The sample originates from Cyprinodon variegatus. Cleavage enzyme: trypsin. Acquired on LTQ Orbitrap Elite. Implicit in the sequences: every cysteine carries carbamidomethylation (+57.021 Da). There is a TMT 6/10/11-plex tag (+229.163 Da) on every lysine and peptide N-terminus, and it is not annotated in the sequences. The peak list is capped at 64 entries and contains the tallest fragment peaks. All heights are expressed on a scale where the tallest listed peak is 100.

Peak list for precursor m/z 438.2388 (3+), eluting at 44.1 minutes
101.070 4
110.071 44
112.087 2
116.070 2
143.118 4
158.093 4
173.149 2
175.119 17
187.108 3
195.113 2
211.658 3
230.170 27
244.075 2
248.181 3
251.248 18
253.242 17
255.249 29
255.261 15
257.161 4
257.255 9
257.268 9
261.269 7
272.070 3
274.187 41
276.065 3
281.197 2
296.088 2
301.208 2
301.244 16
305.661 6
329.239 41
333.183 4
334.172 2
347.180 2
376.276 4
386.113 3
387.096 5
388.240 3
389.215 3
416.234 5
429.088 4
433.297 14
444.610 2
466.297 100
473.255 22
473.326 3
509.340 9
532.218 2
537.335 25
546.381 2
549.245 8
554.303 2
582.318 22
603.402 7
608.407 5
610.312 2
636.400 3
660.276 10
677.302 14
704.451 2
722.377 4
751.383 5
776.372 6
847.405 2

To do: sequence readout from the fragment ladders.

The precursor ion at m/z 438.2388 carries charge 3+, so its neutral mass is 1311.695 Da.

y series from the C-terminal end, starting value H2O + H+ (19.018):
y1 175.119: +156.101 = R
y2 274.187: +99.068 = V
y3 389.215: +115.028 = D
y4 549.245: +160.030 = C(+57.02)
y5 677.302: +128.057 = Q
y6 776.372: +99.070 = V
y7 847.405: +71.033 = A
From the last y ion to the whole peptide (MH+): 465.30 = a gap (could be H + V, after taking off the terminal +229.16, in either order)

b ladder, read from the N-terminal end, beginning with a proton (1.007):
b1 329.239: +328.232 = V with the terminal +229.16
b2 466.297: +137.058 = H
b3 537.335: +71.038 = A
b4 636.400: +99.065 = V

The matching sequence is VHAVQCDVR, which has a calculated mass of 1311.692 Da.

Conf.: 0.99
Marked peaks: Q immonium at 101.07, H immonium at 110.07, R-NH3 immonium at 112.09, y1-NH3 at 158.09, y1 at 175.12, y3++ at 195.11, cleaved tag at 230.17, y2-NH3 at 257.16, y2 at 274.19, internal CD at 276.07, a1 at 301.24, b1 at 329.24, y3 at 389.22, b2 at 466.30, a3 at 509.34, y4-NH3 at 532.22, b3 at 537.34, y4 at 549.25, a4 at 608.41, b4 at 636.40, y5-NH3 at 660.28, y5 at 677.30, y6 at 776.37, y7 at 847.41